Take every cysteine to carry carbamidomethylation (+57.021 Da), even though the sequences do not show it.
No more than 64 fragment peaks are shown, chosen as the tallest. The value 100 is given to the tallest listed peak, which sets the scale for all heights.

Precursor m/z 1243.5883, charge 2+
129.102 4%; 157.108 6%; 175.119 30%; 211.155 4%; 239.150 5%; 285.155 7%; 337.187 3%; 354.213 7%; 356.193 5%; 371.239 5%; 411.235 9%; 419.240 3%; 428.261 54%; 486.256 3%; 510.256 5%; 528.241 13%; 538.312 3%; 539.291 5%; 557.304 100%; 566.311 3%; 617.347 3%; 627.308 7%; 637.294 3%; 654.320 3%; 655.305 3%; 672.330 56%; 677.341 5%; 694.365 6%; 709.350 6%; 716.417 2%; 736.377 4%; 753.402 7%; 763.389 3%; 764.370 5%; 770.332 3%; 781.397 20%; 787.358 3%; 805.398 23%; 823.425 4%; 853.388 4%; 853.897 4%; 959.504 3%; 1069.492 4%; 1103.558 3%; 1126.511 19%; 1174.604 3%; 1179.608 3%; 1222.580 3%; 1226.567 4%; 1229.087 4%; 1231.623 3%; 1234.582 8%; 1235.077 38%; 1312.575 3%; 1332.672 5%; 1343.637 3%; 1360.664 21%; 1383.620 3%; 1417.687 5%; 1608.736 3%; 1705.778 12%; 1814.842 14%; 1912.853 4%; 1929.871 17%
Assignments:
175.119 y1 +R
371.239 y3 +PV
428.261 y4 +G
557.304 y5 +E
672.330 y6 +D
787.358 y7 +D
1069.492 y11
1126.511 y12 +G
1312.575 y14 +GE
1383.620 y15 +A
1608.736 y18 +PGA
1705.778 y19 +P
853.388 y19(2+)
419.240 b3 +RVY
566.311 b4 +F
694.365 b5 +Q
781.397 b6 +S
1103.558 b10
1174.604 b11 +A
1231.623 b12 +G
1360.664 b13 +E
1417.687 b14 +G
709.350 b14(2+)
1814.842 b19
1929.871 b20 +D
157.108 y1-H2O
354.213 y3-NH3
411.235 y4-NH3
539.291 y5-H2O
654.320 y6-H2O
655.305 y6-NH3
770.332 y7-NH3
239.150 b2-NH3
677.341 b5-NH3
763.389 b6-H2O
764.370 b6-NH3
1343.637 b13-NH3
1912.853 b20-NH3
538.312 a4
753.402 a6
1332.672 a13
1234.582 precursor-H2O(2+)
1235.077 precursor-NH3(2+)
853.897 y19(2+) 13C
Match: RVYFQSPPGAAGEGPGGADDEGPVR (near certain, 99%)
Monoisotopic mass: 2485.1622 Da; Mass error: -0.1 ppm; Explained intensity: 83%; Protein match: Protein phosphatase 1 regulatory subunit 14B (PPP1R14B, Q96C90); Location: 27-51; Taxon: Homo sapiens; Residues the ladder does not order: R1-Y3, P8-A10, P15-A18, P23-V24

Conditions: The biological material was derived from Homo sapiens. The sample: clinical group: histologically normal; time: fetal; material: brain; extract: basic reversed-phase peptide fractionation; method: basic reversed-phase fractionation, LTQ Orbitrap Elite; fraction: 16. Fragmentation technique: HCD.